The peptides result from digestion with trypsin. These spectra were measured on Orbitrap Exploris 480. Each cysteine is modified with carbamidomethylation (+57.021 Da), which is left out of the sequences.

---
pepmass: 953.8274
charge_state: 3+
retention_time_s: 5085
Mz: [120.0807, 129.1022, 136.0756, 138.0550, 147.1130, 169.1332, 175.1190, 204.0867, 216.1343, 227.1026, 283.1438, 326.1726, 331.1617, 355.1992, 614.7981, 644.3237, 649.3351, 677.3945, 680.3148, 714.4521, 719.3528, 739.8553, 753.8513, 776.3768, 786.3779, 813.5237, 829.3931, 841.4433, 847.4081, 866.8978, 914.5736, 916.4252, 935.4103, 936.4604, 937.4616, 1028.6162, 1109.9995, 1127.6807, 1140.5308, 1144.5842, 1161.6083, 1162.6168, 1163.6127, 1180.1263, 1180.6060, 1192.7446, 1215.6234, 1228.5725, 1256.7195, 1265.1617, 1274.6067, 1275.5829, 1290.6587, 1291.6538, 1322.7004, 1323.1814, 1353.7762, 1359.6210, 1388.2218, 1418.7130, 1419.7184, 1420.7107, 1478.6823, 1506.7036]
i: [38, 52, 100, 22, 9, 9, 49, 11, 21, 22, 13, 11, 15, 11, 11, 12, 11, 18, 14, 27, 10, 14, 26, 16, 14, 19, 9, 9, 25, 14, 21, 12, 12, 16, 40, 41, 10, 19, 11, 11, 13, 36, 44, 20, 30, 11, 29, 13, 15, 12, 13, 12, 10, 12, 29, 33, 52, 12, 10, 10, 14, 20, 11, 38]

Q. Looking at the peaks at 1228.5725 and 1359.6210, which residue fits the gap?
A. The interval measures 131.0485 and matches methionine (M), residue mass 131.0405.

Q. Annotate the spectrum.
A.
ion	m/z
y1	175.1190
y6	714.4521
y7	813.5237
y8	914.5736
y9	1028.6162
y10	1127.6807
y11	1256.7195
y12	1353.7762
y12++	677.3945
y19++	1144.5842
y20++	1180.1263
y21++	1215.6234
y22++	1265.1617
b2	216.1343
b3	331.1617
b11	1228.5725
b11++	614.7981
b12	1359.6210
b12++	680.3148
b13	1506.7036
b13++	753.8513
b15++	866.8978
b16++	916.4252
internal PE	227.1026
internal PEV	326.1726
imm F	120.0807

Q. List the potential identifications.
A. SKDVAAQQREDMFPEVNTVALILER (0.99)

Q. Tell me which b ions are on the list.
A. b2, b3, b11, b12, b13, b15 and b16.

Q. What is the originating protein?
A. Fibrinogen C-terminal domain-containing protein (fga, A0A8C4DM08), residues 234 to 258.

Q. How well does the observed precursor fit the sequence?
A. From the calculated m/z, 953.8272, an error of +0.3 ppm follows.